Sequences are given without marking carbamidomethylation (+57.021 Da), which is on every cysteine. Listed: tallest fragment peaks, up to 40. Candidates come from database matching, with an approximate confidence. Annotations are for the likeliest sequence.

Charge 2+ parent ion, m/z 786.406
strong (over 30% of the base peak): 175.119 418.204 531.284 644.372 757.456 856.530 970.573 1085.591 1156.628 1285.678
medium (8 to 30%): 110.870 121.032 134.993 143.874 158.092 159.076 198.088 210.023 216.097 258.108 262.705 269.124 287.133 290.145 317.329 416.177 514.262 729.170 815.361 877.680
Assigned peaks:
175.119	y(1) +R
290.145	y(2) +D
418.204	y(3) +Q
531.284	y(4) +L
644.372	y(5) +I
757.456	y(6) +L
856.530	y(7) +V
970.573	y(8) +N
1085.591	y(9) +D
1156.628	y(10) +A
1285.678	y(11) +E
159.076	b(2) +AS
287.133	b(3) +Q
416.177	b(4) +E
815.361	b(8)
158.092	y(1)-NH3
514.262	y(4)-NH3
269.124	b(3)-H2O
198.088	int. SQ-H2O
216.097	int. SQ
258.108	int. QE
Candidates, best first:
1. ASQEADNVLILQDR [confident]
Theoretical neutral mass: 1570.7951 Da | Bond coverage: 12 of 13 | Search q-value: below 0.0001 | Residues whose order the peaks leave open: A1-S2

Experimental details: Species listed for the study: Homo sapiens and Mus musculus. Protease used: trypsin. The mass spectrometer was Q Exactive.